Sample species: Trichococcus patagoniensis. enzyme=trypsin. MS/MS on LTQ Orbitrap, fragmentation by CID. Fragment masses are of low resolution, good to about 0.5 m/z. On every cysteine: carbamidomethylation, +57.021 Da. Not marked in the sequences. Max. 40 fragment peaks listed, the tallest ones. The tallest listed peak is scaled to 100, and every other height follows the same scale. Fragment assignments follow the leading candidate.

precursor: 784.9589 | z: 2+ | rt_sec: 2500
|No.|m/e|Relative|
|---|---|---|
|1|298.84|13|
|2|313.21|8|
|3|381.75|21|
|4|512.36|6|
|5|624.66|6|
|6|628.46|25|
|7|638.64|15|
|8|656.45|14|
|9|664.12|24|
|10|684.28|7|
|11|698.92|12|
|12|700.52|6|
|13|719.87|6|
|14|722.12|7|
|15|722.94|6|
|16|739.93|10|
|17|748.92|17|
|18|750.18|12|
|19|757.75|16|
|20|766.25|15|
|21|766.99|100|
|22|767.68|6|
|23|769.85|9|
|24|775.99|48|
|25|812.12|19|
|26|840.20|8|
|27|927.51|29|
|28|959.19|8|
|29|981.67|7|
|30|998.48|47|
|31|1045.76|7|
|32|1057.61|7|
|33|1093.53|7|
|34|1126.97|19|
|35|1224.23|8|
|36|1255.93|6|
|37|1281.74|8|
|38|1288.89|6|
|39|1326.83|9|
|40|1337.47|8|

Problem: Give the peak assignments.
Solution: y9 927.51, y10 +A 998.48, y12++ +KE 628.46, y13 +A 1326.83, y13++ 664.12, b13 1337.47, y10-NH3 981.67, parent-H2O++ 775.99

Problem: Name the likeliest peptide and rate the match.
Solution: ELAKEADILVAAIGR
Probability correct: 99%

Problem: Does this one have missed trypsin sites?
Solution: Yes, 1; the enzyme did not cut after K4.

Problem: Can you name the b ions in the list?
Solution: b13.

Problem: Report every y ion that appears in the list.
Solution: y9, y10, y12 and y13.

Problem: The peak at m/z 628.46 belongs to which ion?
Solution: Ion: y12++. m/z: 628.46. Corresponds to the last 12 residues (KEADILVAAIGR), charge 2+.